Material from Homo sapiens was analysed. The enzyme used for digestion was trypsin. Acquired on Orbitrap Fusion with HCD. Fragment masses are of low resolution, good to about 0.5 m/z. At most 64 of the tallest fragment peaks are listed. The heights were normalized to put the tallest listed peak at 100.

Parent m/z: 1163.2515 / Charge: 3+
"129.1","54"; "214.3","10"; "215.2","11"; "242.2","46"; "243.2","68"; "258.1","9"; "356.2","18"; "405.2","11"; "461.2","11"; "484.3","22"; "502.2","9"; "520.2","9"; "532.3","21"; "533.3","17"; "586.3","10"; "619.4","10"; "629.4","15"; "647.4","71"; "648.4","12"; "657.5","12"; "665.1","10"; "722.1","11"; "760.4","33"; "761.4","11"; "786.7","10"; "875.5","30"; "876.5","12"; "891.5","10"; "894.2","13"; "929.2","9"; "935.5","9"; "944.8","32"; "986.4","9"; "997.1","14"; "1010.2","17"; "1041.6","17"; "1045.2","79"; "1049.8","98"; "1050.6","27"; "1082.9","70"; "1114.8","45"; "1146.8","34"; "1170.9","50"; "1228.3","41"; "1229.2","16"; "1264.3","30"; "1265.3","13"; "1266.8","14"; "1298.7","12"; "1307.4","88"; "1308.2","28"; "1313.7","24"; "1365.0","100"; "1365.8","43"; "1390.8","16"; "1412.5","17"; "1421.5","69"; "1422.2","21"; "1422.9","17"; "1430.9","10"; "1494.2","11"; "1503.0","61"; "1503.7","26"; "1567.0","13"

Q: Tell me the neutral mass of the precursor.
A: A neutral mass of 3486.733 Da follows from (m/z − 1.00728) × 3.

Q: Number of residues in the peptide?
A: 29 amino acid residues.

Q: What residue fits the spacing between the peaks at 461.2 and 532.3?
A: The step is 71.1; alanine (A) has residue mass 71.0 and matches it.

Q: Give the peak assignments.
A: y_1-H2O (129.1), a_2 (215.2), b_2 (243.2), y_2-NH3 (258.1), b_3 (356.2), y_3 (461.2), b_4 (484.3), y_4 (532.3), a_5 (619.4), b_5-H2O (629.4), b_5 (647.4), b_5 M+1 (648.4), y_10 2+ (657.5), y_11 2+ (722.1), b_6 (760.4), b_6 M+1 (761.4), y_12 2+ (786.7), b_7 (875.5), b_7 M+1 (876.5), y_14 2+ (894.2), y_15-H2O 2+ (935.5), y_15 2+ (944.8), b_25 3+ (986.4), b_26 3+ (1010.2), y_26 3+ (1045.2), y_17 2+ (1049.8), y_27 3+ (1082.9), b_28 3+ (1114.8), y_19 2+ (1170.9), y_20 2+ (1228.3), b_22 2+ (1264.3), y_22 2+ (1307.4), y_10 (1313.7), y_23 2+ (1365.0), b_12 (1390.8), y_24 2+ (1421.5), y_25 2+ (1503.0), y_26 2+ (1567.0)

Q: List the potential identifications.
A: LEIKYIDSADLEPITSQEEPVRYHEAWQK
Confidence in the match: 99%

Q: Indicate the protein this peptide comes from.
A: CTP synthase 1 (CTPS1, P17812), residues 332 to 360.

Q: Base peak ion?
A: m/z 1365.0 corresponds to y_23 2+, i.e. the last 23 residues (DSADLEPITSQEEPVRYHEAWQK), charge 2+.